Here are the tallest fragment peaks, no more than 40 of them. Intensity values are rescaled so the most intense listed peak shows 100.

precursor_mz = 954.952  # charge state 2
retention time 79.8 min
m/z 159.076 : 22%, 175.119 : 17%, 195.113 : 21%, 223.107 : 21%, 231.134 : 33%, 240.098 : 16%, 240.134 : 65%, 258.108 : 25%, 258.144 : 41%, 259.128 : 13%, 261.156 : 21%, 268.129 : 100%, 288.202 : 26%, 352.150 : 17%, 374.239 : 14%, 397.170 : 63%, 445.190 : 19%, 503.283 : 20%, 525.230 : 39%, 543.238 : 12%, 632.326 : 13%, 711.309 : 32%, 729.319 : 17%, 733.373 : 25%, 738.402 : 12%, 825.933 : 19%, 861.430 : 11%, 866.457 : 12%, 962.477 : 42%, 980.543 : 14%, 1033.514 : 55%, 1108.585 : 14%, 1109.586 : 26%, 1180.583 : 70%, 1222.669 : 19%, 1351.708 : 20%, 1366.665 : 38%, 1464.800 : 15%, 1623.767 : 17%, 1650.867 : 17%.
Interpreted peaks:
y2 +NK: 261.156
y3 +L: 374.239
y4 +E: 503.283
y5 +E: 632.326
y6 +T: 733.373
y7 +Q: 861.430
y8 +T: 962.477
y9 +A: 1033.514
y10 +F: 1180.583
y11 +W: 1366.665
y13 +EQ: 1623.767
b4: 543.238
b5 +W: 729.319
b2-H2O: 268.129
b3-H2O: 397.170
b4-H2O: 525.230
b5-H2O: 711.309
a1: 159.076
a2: 258.144
internal-EQ-H2O: 240.098
internal-EQ: 258.108
Candidate sequences: {"E[Carbamidomethyl]VEQWFATQTEELNK": "60%", "anything else": "40%"}
Neutral mass: 1907.889 Da

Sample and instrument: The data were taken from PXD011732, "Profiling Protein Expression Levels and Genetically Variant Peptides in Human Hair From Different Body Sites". Material from Homo sapiens was analysed. The sample was digested using trypsin. Peptides were fragmented with HCD and the spectra were recorded on Q Exactive.